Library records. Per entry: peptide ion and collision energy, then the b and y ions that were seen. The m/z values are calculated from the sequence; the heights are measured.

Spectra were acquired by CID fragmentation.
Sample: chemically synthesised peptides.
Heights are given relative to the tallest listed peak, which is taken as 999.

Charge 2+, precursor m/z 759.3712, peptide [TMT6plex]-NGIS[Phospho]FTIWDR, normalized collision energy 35
290.146,130[y2+] 344.213,130[b1+] 401.235,140[b2+]
419.216,40[y6++] 476.225,579[y3+] 502.716,50[y7++]
514.319,519[b3+] 559.258,70[y8++] 589.309,290[y4+]
681.317,450[b4+] 690.357,619[y5+] 828.385,90[b5+]
837.425,999[y6+] 929.433,110[b6+] 1004.424,160[y7+]
1042.517,140[b7+] 1117.508,20[y8+] 1174.529,150[y9+]
1228.596,150[b8+] 1343.623,370[b9+]

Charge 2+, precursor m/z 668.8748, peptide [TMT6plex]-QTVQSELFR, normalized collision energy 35
322.187,50[y2+] 358.229,400[b1+] 435.271,579[y3+]
459.276,240[b2+] 558.345,320[b3+] 564.314,70[y4+]
651.346,300[y5+] 686.403,380[b4+] 773.435,180[b5+]
779.405,230[y6+] 878.473,350[y7+] 902.478,999[b6+]
979.521,829[y8+] 1015.562,619[b7+] 1162.631,360[b8+]

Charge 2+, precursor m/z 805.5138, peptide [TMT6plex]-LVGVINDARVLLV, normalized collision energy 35
343.254,120[b1+] 344.254,10[y3+] 442.323,110[b2+]
443.323,20[y4+] 499.344,90[b3+] 584.356,110[b9++]
598.413,160[b4+] 599.424,50[y5+] 633.890,70[b10++]
670.461,999[y6+] 690.432,170[b11++] 711.497,100[b5+]
746.974,210[b12++] 785.488,20[y7+] 825.540,40[b6+]
899.531,50[y8+] 940.567,849[b7+] 1011.604,20[b8+]
1012.615,110[y9+] 1111.683,30[y10+] 1168.705,200[y11+]
1267.773,160[y12+]

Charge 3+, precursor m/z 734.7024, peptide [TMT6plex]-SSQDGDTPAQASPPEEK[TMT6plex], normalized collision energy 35
366.210,61[y4++] 376.276,61[y1+] 404.234,41[b2+]
414.737,999[y5++] 458.253,143[y6++] 505.318,82[y2+]
532.293,20[b3+] 557.801,20[y8++] 634.361,41[y3+]
641.846,122[y10++] 647.320,20[b4+] 692.370,41[y11++]
704.341,41[b5+] 819.368,61[b6+] 828.466,652[y5+]
915.498,184[y6+] 920.416,245[b7+] 986.536,61[y7+]
1088.506,41[b9+] 1216.564,41[b10+] 1287.601,41[b11+]
1374.633,245[b12+]

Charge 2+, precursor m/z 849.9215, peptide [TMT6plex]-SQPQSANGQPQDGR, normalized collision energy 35
317.202,170[b1+] 347.167,30[y3+] 445.261,529[b2+]
542.314,10[b3+] 572.279,599[y5+] 627.795,30[y12++]
670.372,280[b4+] 691.824,20[y13++] 700.337,40[y6+]
757.404,400[b5+] 828.441,240[b6+] 871.402,150[y8+]
942.439,320[y9+] 999.506,120[b8+] 1029.471,250[y10+]
1127.564,889[b9+] 1157.529,50[y11+] 1254.582,999[y12+]
1352.676,50[b11+] 1382.641,50[y13+] 1467.703,839[b12+]
1524.724,60[b13+]

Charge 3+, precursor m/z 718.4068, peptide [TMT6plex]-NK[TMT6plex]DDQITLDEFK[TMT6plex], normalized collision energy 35
351.239,10[b2++] 376.276,80[y1+] 408.753,190[b3++]
466.266,999[b4++] 523.344,200[y2+] 530.295,260[b5++]
586.837,260[b6++] 637.361,220[b7++] 652.387,270[y3+]
693.903,140[b8++] 751.417,460[b9++] 767.414,240[y4+]
816.498,150[b3+] 880.498,130[y5+] 889.472,50[b11++]
905.504,10[y11++] 931.525,40[b4+] 981.545,200[y6+]
1059.583,20[b5+] 1094.630,30[y7+] 1172.668,10[b6+]
1222.688,160[y8+] 1337.715,50[y9+]

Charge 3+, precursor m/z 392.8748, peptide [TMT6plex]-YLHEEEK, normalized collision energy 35
147.113,59[y1+] 267.624,24[y4++] 276.155,155[y2+]
322.192,392[b3++] 336.153,131[y5++] 386.713,214[b4++]
405.198,36[y3+] 451.234,999[b5++] 506.318,333[b2+]
515.756,511[b6++] 534.241,190[y4+] 643.377,83[b3+]
671.299,36[y5+] 772.419,12[b4+]

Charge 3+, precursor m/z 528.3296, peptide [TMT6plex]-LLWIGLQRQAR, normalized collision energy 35
175.119,146[y1+] 187.611,31[y3++] 246.156,52[y2+]
329.691,31[y5++] 343.254,177[b1+] 374.215,146[y3+]
386.233,21[y6++] 414.744,125[y7++] 456.338,416[b2+]
471.286,73[y8++] 564.325,177[y9++] 605.387,229[b8++]
620.867,520[y10++] 642.418,999[b3+] 658.374,42[y5+]
669.416,416[b9++] 704.935,739[b10++] 755.502,239[b4+]
771.458,10[y6+] 812.523,656[b5+] 828.480,42[y7+]
925.607,114[b6+] 941.564,10[y8+] 1053.666,21[b7+]

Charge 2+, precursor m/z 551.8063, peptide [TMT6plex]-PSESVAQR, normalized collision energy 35
175.119,300[y1+] 280.661,20[y5++] 303.178,70[y2+]
327.223,80[b1+] 345.182,40[y6++] 374.215,110[y3+]
414.255,140[b2+] 473.283,160[y4+] 560.315,699[y5+]
630.330,420[b4+] 689.358,200[y6+] 729.398,999[b5+]
776.390,180[y7+] 800.435,949[b6+] 928.494,879[b7+]